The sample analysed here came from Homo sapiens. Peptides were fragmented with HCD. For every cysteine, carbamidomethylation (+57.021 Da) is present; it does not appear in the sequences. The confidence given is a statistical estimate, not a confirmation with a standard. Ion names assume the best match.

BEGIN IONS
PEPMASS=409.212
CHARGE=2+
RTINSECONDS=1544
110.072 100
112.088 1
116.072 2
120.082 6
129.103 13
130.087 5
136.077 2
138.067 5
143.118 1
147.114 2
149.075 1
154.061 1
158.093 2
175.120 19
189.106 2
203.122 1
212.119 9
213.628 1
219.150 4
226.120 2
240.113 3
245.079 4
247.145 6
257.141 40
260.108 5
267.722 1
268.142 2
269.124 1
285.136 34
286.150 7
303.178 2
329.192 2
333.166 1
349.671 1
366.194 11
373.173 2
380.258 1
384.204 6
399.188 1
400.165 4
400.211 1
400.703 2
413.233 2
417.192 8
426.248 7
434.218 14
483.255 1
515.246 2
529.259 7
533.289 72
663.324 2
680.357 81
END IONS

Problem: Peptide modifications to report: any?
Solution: No modifications to list.

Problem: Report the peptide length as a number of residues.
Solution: Residues: 6.

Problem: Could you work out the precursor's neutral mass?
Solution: First m/z − 1.00728, then × 2: 816.409 Da.

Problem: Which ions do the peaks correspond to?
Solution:
ion	m/z
y1 +R	175.120
y2 +Q	303.178
y3 +M	434.218
y4 +V	533.289
y5 +F	680.357
b2 +HF	285.136
b3 +V	384.204
b4 +M	515.246
y1-NH3	158.093
y2-NH3	286.150
y3-NH3	417.192
y5-NH3	663.324
b3-H2O	366.194
a2	257.141
parent-NH3++	400.703
int. FV-CO	219.150
int. FV	247.145
int. MQ	260.108
imm. H	110.072
imm. R-NH3	112.088
imm. F	120.082

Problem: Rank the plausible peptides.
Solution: {"HFVMQR": "98%"}